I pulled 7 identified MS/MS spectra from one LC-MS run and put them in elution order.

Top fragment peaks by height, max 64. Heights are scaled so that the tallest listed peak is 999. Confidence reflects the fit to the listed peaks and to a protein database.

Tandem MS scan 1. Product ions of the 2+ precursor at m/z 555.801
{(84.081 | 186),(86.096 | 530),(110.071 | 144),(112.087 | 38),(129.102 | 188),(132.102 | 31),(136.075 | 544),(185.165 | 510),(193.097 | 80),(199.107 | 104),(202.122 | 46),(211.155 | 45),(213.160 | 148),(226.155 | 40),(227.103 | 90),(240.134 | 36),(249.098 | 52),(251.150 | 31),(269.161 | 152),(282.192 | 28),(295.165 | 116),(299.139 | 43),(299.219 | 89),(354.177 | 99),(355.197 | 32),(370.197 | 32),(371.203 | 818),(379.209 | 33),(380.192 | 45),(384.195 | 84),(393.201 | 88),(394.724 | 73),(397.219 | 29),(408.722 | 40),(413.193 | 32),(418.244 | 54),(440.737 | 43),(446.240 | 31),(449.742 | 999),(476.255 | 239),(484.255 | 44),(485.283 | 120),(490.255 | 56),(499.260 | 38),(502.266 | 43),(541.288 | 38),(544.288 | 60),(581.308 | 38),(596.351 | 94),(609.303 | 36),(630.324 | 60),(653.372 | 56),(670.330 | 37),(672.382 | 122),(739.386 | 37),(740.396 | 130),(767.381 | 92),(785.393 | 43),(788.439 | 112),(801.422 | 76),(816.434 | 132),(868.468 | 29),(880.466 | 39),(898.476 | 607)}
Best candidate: RVDPKGYYL
Assignment confidence: 0.99
PTMs: none; Protein's organism: Homo sapiens
Interpreted peaks: immonium K-NH3 (84.081) | immonium L/I (86.096) | immonium R-NH3 (112.087) | y1+ (132.102) | immonium Y (136.075) | y2+ (295.165) | b3-NH3+ (354.177) | b3+ (371.203) | b7++ (408.722) | internal-PKGY (446.240) | b8++ (490.255) | b5+ (596.351) | internal-PKGYY (609.303) | b6+ (653.372) | y6+ (740.396) | a7+ (788.439) | b7+ (816.434)

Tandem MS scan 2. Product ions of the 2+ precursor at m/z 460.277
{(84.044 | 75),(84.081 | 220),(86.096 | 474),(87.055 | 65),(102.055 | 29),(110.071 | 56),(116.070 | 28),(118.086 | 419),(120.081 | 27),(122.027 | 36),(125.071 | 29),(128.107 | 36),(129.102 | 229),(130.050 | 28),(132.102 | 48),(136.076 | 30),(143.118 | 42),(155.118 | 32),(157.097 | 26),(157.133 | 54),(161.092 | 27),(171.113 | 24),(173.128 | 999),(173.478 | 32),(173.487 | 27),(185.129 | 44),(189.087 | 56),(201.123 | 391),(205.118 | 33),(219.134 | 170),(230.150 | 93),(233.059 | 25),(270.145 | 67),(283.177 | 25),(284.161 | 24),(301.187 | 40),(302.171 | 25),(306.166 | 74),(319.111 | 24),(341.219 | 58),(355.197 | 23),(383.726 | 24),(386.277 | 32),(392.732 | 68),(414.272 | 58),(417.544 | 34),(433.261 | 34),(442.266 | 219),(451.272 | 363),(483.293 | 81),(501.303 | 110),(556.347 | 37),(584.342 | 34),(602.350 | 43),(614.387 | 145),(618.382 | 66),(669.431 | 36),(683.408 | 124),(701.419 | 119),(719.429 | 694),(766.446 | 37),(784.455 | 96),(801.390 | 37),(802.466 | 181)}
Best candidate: SLTKALSTV
Assignment confidence: 0.99
PTMs: none; Protein's organism: Homo sapiens
Interpreted peaks: immonium K-NH3 (84.081) | immonium L/I (86.096) | y1+ (118.086) | internal-AL-CO (157.133) | internal-ST-CO (161.092) | a2+ (173.128) | internal-AL (185.129) | internal-ST (189.087) | b2+ (201.123) | y2+ (219.134) | internal-TK (230.150) | internal-TKA-H2O (283.177) | b3-H2O+ (284.161) | internal-TKA (301.187) | b3+ (302.171) | y3+ (306.166) | b8-H2O++ (392.732) | internal-LTKA (414.272) | precursor-H2O++ (451.272) | b5-H2O+ (483.293) | b5+ (501.303) | b6+ (614.387) | y6+ (618.382) | b7-H2O+ (683.408) | b7+ (701.419) | y7+ (719.429) | b8-H2O+ (784.455) | b8+ (802.466)

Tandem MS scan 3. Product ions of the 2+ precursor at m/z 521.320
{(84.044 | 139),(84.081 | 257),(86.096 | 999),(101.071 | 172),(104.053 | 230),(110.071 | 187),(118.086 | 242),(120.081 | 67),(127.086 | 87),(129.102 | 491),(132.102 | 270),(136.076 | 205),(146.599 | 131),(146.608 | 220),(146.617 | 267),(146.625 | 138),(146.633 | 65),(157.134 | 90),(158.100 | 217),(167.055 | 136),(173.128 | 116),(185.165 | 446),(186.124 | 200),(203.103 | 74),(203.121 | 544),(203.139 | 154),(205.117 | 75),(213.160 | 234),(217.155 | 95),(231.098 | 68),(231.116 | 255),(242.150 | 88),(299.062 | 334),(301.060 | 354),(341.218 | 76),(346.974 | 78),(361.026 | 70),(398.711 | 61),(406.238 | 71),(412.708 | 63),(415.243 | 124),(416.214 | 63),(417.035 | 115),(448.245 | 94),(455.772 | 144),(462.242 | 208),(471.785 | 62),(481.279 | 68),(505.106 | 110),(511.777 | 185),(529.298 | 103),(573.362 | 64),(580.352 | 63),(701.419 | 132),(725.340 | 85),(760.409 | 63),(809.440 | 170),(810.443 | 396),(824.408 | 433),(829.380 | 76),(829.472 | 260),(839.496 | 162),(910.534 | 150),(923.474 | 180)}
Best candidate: VLQQKLEAI
Assignment confidence: 0.99
PTMs: none; Protein's organism: Homo sapiens
Interpreted peaks: immonium E-H2O (84.044) | immonium K-NH3 (84.081) | immonium L/I (86.096) | immonium Q (101.071) | y1+ (132.102) | a2+ (185.165) | y2+ (203.139) | b2+ (213.160) | b3+ (341.218) | y7-H2O++ (406.238) | y7++ (415.243) | b8++ (455.772) | y8++ (471.785) | y5+ (573.362) | y6+ (701.419) | y7+ (829.472) | b7+ (839.496) | b8+ (910.534)

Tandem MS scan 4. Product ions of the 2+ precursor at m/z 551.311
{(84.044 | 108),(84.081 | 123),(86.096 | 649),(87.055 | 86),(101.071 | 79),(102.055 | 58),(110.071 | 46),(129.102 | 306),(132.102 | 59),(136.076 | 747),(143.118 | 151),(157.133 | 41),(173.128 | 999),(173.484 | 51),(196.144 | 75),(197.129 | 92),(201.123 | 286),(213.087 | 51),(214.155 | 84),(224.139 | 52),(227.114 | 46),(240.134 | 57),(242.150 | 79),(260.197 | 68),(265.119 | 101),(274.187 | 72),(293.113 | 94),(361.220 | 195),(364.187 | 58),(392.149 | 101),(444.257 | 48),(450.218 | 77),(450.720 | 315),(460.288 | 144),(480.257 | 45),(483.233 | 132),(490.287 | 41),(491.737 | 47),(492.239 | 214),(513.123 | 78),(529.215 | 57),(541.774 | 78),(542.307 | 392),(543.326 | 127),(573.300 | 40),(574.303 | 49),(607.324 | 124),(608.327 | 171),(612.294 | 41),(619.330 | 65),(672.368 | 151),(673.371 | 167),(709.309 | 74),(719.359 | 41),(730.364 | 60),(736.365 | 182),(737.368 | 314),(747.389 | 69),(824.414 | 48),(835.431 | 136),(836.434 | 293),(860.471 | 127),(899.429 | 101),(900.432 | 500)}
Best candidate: QLLQETEKL
Assignment confidence: 0.99
PTMs: none; Protein's organism: Homo sapiens
Interpreted peaks: immonium E-H2O (84.044) | immonium K-NH3 (84.081) | immonium L/I (86.096) | a1+ (101.071) | immonium E (102.055) | y1+ (132.102) | a2+ (214.155) | b2-H2O+ (224.139) | b2+ (242.150) | y2+ (260.197) | y4+ (490.287) | precursor-H2O++ (542.307) | y5+ (619.330) | y6-NH3+ (730.364) | y6+ (747.389) | b7-H2O+ (824.414) | y7+ (860.471)
Probable second peptide in the scan: SLYEM[+15.9949]VSRV (2+), giving b2+ (201.123) | y2+ (274.187) | y3+ (361.220) | b3+ (364.187) | y4+ (460.288) | y5+ (607.324) | y6+ (736.365) | y7+ (899.429)

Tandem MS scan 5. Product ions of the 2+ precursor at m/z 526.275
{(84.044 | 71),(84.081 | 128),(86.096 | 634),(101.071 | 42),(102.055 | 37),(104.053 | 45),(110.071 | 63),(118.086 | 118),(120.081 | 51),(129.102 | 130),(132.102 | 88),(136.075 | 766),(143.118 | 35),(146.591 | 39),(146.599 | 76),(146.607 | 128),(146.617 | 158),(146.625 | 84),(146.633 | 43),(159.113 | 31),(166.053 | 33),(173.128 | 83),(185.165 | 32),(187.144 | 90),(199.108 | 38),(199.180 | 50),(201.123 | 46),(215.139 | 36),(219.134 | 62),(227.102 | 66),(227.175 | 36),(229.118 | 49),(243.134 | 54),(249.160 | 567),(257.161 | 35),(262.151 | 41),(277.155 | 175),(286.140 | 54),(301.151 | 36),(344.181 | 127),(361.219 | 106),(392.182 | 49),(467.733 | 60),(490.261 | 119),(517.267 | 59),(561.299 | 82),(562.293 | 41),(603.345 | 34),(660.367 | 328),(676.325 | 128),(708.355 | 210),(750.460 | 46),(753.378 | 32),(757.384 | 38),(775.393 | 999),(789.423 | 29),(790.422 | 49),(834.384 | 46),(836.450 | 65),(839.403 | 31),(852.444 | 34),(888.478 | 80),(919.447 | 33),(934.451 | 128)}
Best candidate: YIDGLESRV
Assignment confidence: 0.99
PTMs: none; Protein's organism: Homo sapiens
Interpreted peaks: immonium E-H2O (84.044) | immonium L/I (86.096) | immonium E (102.055) | y1+ (118.086) | immonium Y (136.075) | internal-ID-CO (201.123) | internal-LE-CO (215.139) | internal-ID (229.118) | internal-LE (243.134) | a2+ (249.160) | y2-NH3+ (257.161) | b2+ (277.155) | internal-IDG (286.140) | y3+ (361.219) | b3+ (392.182) | b8++ (467.733) | y4+ (490.261) | precursor-H2O++ (517.267) | y5+ (603.345) | y6+ (660.367) | y7-H2O+ (757.384) | y7+ (775.393) | y8+ (888.478)

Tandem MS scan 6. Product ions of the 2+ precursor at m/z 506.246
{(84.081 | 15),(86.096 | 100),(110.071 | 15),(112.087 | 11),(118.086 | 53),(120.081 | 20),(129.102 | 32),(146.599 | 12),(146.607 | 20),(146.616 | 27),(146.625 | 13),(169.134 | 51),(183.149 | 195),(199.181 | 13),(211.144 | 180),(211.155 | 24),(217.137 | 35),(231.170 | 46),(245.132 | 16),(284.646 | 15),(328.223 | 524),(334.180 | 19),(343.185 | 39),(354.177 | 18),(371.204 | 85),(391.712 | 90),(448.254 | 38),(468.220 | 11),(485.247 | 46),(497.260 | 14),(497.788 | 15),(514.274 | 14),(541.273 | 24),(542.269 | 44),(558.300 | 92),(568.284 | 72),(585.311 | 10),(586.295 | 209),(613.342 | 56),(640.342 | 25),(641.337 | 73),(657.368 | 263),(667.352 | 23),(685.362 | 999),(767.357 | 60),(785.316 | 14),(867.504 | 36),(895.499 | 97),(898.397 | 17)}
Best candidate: LMGSFDDKV
Assignment confidence: 0.90
PTMs: none; Protein's organism: Homo sapiens
Interpreted peaks: immonium K-NH3 (84.081) | immonium L/I (86.096) | y1+ (118.086) | immonium F (120.081) | a2+ (217.137) | b2+ (245.132) | y7+ (767.357) | y8+ (898.397)
Probable second peptide in the scan: RVDNTVPLV (2+), giving y2+ (231.170) | y3+ (328.223) | b3+ (371.204) | b4+ (485.247) | b5+ (586.295) | b6+ (685.362) | b8+ (895.499)

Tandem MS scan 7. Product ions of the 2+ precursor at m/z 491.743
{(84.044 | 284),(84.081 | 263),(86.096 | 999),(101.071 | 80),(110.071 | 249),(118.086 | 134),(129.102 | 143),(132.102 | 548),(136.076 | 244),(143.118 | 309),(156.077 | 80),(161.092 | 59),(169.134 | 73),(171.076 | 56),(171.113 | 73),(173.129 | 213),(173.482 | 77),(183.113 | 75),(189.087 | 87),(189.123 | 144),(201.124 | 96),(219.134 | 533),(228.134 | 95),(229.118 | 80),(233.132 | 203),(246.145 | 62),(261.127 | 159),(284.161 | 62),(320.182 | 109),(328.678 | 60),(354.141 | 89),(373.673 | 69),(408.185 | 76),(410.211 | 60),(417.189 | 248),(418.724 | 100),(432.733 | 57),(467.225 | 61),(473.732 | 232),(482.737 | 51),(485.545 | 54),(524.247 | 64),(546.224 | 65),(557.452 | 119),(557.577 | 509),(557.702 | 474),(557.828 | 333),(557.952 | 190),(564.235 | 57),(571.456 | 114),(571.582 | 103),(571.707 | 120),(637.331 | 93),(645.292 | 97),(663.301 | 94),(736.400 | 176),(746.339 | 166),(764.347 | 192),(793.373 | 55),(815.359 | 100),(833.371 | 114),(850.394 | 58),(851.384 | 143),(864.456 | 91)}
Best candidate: M[+15.9949]LSESVTSI
Assignment confidence: 0.99
PTMs: oxidation on M1; Protein's organism: Homo sapiens
Interpreted peaks: immonium E-H2O (84.044) | immonium L/I (86.096) | y1+ (132.102) | y2-H2O+ (201.124) | y2+ (219.134) | a2+ (233.132) | b2+ (261.127) | b3-CH4SO+ (284.161) | y3+ (320.182) | precursor-H2O++ (482.737) | b5-H2O+ (546.224) | b5+ (564.235) | b6-H2O+ (645.292) | b6+ (663.301) | b7-H2O+ (746.339) | b7+ (764.347) | b8-H2O+ (833.371) | b8+ (851.384)

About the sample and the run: The sample was sourced from Homo sapiens. Sample details: run type: fraction series; strain: SK-N-MC expressing HLA-A*02:01; material: cells; health: Ewing sarcoma; treatment: interferon gamma; dose: 100 IU/mL; time: 24 h; extract: HLA class I peptides (bb7.2 immunoprecipitation); fraction: 8. No enzymatic digestion preceded the measurement of these peptides. The fragmentation method was HCD, and the measurements were made on Orbitrap Fusion.